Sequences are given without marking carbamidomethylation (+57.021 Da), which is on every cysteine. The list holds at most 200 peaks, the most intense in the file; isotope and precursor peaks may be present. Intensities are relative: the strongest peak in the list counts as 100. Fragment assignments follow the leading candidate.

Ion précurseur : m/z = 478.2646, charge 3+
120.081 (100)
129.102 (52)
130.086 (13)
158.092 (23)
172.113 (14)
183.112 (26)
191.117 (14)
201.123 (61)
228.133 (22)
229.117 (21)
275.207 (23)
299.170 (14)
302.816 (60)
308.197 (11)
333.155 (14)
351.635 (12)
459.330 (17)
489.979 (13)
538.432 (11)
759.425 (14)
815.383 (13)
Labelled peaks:
275.21	y2 +KK
459.33	y4 +AL
759.43	y7 +NAD
229.12	b2 +LD
129.10	y1-H2O
130.09	y1-NH3
201.12	a2
228.13	int. LN
299.17	int. LNA
333.16	int. NAF
120.08	immonium F
Shortlist:
1) LDLNAFNADALKK, probability 0.90
Formula: C64H105N17O20; Mass error: -0.1 ppm; Matched intensity: 64%; Protein's organism: Proteus mirabilis

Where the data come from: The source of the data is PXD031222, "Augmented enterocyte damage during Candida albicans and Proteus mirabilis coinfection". Species listed for the study: Candida albicans and Proteus mirabilis HI4320. Sample details: strain: HI4320; medium: KBM cell culture medium; treatment: none (unconditioned medium); time: 5 h. The enzyme used for digestion was trypsin. Instrument for these spectra: Q Exactive HF.